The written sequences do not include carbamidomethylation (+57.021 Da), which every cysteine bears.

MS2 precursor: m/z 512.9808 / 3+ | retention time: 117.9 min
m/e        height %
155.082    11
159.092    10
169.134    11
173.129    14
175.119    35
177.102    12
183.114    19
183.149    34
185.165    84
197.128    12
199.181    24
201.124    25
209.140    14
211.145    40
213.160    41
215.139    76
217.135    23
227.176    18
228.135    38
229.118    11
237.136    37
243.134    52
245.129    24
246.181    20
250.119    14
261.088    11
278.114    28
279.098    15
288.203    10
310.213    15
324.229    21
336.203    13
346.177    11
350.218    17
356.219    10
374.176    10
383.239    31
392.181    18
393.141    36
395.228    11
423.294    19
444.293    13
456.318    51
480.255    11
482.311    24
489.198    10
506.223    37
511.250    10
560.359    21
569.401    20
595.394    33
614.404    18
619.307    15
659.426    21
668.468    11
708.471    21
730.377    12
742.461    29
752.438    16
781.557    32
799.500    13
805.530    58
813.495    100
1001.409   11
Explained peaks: 228.135 -> b2, 246.181 -> y2, 374.176 -> b3-NH3, 383.239 -> y3, 482.311 -> y4, 489.198 -> b4-NH3, 506.223 -> b4, 595.394 -> y5, 619.307 -> b5, 708.471 -> y6, 805.530 -> y7
First choice: INYDILPIIVHVK (very high, 99%)
Mass error: +8.5 ppm
Bond coverage: 9 of 12
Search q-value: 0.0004
Precursor neutral mass: 1535.921 Da
Order not shown by the fragments: I1-N2, Y3-D4, V12-K13

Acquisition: Proteolytic enzyme: trypsin. Which instrument? Q Exactive.